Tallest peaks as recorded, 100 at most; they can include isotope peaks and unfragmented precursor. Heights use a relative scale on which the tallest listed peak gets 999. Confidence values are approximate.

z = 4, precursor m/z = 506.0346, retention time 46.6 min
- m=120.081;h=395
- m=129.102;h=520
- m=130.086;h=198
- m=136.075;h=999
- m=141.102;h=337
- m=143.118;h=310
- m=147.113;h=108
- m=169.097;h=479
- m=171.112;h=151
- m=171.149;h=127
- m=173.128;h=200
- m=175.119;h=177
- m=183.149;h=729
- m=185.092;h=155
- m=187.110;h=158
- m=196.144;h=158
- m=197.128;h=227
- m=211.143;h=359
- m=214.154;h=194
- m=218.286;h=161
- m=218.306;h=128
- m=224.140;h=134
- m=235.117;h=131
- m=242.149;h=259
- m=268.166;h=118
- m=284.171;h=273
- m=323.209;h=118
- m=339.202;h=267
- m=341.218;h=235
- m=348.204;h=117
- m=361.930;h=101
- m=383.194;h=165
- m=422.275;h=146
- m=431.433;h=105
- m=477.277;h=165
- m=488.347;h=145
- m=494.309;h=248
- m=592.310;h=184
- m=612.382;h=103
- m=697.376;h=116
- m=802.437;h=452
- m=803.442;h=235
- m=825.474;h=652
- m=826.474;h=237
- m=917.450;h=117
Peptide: QLVVSETTPIQPPHPLHK [90%]
Modifications: none; Explained intensity: 33%; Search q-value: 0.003; Protein: Laccase abr2 (abr2, E9RBR0); Specificity: one end was not made by the enzyme
Assigned peaks:
129.102,y1-H2O+
130.086,y1-NH3+
147.113,y1+
214.154,a2+
224.140,b2-H2O+
242.149,b2+
284.171,y2+
323.209,b3-H2O+
339.202,internal PIQ
341.218,b3+
348.204,internal HPL
422.275,b4-H2O+
494.309,y4+
825.474,y7+
826.474,y7+ isotope

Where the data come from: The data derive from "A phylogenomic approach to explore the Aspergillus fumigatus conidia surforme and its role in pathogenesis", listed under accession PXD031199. Recorded for this sample: material: conidial surface peptides (trypsin shaving); medium: potato dextrose agar. The digest was prepared with trypsin. Instrument | Q Exactive HF.